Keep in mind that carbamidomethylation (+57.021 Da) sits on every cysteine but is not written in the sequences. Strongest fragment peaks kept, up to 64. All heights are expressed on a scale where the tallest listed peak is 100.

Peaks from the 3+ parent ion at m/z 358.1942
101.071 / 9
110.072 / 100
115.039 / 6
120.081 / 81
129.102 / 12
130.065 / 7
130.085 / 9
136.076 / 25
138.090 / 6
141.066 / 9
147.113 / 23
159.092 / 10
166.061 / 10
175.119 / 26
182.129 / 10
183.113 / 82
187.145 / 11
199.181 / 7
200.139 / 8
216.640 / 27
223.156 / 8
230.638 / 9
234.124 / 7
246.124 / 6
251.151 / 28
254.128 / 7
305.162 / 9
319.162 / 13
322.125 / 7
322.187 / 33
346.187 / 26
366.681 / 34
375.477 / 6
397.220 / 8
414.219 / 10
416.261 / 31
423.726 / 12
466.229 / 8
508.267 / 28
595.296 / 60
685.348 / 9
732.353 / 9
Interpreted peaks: 175.119 y1, 322.187 y2, 508.267 y3, 595.296 y4, 732.353 y5, 366.681 y5^2+, 305.162 y2-NH3, 246.124 y3-NH3^2+, 414.219 y6-H2O^2+, 230.638 b4-H2O^2+, 101.071 a1, 200.139 a2, 223.156 internal-LH-CO, 251.151 internal-LH, 110.072 imm. H, 120.081 imm. F, 159.092 imm. W
Leading candidate: QVLHSWFR
Confidence: very strong
Mods: none | Molecular formula: C51H73N15O11 | Calculated monoisotopic mass: 1071.5614 Da | Mass error: -0.6 ppm | Matched intensity: 56% | Measured neutral mass: 1071.561 Da | Order not shown by the fragments: Q1-L3

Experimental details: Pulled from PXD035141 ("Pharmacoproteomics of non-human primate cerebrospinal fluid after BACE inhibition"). Material from Macaca mulatta was analysed. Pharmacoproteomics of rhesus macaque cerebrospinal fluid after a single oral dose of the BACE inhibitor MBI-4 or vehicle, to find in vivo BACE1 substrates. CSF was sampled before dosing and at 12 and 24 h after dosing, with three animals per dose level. Sample details: material: cerebrospinal fluid. Digestion protease: trypsin. Acquisition: HCD on Q Exactive.